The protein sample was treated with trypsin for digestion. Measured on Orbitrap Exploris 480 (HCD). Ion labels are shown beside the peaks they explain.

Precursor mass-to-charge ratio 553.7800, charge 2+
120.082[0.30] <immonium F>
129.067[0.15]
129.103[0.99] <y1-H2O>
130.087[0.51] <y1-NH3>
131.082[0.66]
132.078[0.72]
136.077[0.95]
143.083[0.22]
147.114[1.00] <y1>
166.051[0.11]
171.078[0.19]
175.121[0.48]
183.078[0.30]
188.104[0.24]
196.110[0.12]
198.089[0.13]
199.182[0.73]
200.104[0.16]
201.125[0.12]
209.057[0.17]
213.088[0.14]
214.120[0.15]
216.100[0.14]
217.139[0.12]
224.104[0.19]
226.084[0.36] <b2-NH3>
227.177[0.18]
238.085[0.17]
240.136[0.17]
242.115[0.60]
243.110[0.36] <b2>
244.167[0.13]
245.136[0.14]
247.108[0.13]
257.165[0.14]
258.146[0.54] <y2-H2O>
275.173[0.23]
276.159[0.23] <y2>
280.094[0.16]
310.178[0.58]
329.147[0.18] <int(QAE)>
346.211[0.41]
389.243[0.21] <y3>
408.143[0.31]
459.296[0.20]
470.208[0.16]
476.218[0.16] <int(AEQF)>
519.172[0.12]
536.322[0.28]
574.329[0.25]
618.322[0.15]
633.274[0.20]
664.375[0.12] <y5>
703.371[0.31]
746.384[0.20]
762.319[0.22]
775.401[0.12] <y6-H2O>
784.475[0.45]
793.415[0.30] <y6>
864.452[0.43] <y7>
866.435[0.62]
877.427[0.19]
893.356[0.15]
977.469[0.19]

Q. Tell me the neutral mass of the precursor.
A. Multiplying (m/z − 1.00728) by 2 gives a neutral mass of 1105.545 Da.

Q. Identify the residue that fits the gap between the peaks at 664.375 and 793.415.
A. The two peaks differ by 129.040; this matches glutamate (E), residue mass 129.043.

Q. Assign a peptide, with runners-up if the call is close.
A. NQAEQFIEK
Match confidence: near certain
Probable co-eluting peptide: NTMEYC(+57.02)YK, charge 2, m/z 554.73; its peaks: b2 at 216.100; y2 at 310.178; y3 at 470.208; y4 at 633.274; y5 at 762.319; y6 at 893.356